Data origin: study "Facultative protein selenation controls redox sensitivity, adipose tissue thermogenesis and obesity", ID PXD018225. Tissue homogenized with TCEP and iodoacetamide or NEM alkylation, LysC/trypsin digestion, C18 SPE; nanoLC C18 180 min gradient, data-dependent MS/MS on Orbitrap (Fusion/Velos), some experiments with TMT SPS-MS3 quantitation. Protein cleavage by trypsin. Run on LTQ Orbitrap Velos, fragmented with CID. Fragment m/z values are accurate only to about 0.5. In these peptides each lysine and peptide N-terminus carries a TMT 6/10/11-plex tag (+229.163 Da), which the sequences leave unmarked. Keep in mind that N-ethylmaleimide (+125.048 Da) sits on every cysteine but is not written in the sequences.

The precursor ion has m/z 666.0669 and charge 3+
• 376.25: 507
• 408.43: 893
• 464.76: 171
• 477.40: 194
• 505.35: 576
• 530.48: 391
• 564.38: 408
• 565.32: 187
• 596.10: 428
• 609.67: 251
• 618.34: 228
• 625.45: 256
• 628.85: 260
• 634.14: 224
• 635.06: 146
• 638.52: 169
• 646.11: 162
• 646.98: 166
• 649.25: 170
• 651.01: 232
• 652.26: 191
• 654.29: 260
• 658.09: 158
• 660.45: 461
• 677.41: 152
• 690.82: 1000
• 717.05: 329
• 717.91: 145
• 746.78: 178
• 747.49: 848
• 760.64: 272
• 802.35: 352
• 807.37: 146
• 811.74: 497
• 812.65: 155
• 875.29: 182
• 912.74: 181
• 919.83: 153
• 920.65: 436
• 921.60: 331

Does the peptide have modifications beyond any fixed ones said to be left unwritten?
No.

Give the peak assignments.
b3^2+ = 408.43, y1 = 376.25, b6^2+ = 596.10, y3 = 564.38, b5^2+ = 530.48, b8^2+ = 717.05, b9^2+ = 760.64, y2 = 477.40, y3 13C = 565.32, b4^2+ = 464.76, y9^2+ = 649.25, y4 = 677.41

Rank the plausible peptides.
LKDIMMEISTK
Reliability: 99%
Runners-up: none in contention